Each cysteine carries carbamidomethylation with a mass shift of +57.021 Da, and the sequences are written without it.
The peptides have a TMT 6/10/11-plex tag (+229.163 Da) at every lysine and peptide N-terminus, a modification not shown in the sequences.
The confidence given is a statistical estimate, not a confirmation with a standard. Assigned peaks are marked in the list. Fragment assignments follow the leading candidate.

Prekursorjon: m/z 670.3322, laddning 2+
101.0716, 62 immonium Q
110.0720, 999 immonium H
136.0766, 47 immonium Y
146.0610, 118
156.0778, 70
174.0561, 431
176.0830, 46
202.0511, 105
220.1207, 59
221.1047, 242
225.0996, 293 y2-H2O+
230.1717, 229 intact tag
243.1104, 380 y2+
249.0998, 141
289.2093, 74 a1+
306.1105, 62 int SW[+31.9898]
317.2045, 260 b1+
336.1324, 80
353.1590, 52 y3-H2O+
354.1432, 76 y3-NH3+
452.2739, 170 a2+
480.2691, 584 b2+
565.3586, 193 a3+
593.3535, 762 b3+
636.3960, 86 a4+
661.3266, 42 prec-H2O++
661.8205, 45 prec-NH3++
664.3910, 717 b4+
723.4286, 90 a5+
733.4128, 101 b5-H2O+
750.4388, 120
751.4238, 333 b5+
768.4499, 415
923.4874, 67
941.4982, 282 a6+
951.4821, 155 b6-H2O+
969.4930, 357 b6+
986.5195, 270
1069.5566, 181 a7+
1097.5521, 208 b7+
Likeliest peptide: SYLASW[+31.9898]QHS
Estimated probability: 0.90
Other possibilities: nothing close
Molecular formula: C57[13C]4H87N14[15N]O19 | Precursor mass error: +6.8 ppm | Protein's organism: Desulfitobacterium hafniense | Neutral mass: 1338.650 Da | Stretches of unproven order: H8-S9

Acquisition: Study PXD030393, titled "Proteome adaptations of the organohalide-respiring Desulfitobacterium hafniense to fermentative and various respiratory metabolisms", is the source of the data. The specimen is from Desulfitobacterium hafniense DCB-2. Sample details: strain: DCB-2; material: cells; extract: OFF-Gel peptide fraction; fraction: 10. The digest was prepared with trypsin. MS instrument: Orbitrap Fusion Lumos | fragmentation: HCD.